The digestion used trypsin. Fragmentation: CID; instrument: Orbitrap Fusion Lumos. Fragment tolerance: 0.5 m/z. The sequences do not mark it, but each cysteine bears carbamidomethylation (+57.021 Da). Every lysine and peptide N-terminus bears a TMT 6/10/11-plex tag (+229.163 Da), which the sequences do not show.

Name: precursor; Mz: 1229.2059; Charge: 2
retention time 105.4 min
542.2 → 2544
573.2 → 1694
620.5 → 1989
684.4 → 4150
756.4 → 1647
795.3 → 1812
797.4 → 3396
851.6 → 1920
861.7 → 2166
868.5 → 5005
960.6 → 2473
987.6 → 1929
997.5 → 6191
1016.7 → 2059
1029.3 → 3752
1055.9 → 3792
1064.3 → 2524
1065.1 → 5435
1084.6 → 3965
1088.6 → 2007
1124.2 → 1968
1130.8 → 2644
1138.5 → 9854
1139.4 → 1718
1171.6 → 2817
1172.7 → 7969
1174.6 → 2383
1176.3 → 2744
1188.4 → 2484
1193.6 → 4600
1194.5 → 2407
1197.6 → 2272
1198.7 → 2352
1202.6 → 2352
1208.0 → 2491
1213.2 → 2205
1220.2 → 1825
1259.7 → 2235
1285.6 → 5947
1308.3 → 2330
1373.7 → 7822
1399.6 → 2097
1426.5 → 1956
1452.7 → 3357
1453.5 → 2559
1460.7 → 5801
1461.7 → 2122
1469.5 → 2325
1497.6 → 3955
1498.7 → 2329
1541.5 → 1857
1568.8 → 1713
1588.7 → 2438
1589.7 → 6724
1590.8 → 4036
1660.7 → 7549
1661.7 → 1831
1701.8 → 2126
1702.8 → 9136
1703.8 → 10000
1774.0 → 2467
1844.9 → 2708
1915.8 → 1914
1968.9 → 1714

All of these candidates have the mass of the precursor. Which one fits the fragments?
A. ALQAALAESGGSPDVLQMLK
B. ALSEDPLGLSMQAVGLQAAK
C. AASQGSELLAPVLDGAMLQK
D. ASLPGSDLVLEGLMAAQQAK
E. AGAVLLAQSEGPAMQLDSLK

A

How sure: secure, 99%
Peak assignments: 1172.7 is y8+ | 1373.7 is y11+ | 1660.7 is y14+ | 1589.7 is y13+ | 997.5 is b8+ | 1285.6 is b12+ | 1460.7 is y12+ | 868.5 is b7+ | 684.4 is b5+ | 1590.8 is y13+ M+1 | 1084.6 is b9+ | 1497.6 is b14+ | 797.4 is b6+ | 1844.9 is y16+ | 542.2 is b3+ | 960.6 is y6+ | 1774.0 is y15+ | 1198.7 is b11+ | 1498.7 is b14+ M+1 | 1259.7 is y9+ | 1461.7 is y12+ M+1 | 851.6 is b7-NH3+ | 1915.8 is y17+ | 1661.7 is y14+ M+1 | 1220.2 is parent-H2O++ | 795.3 is y13++ | 1968.9 is b18+ | 1568.8 is a15+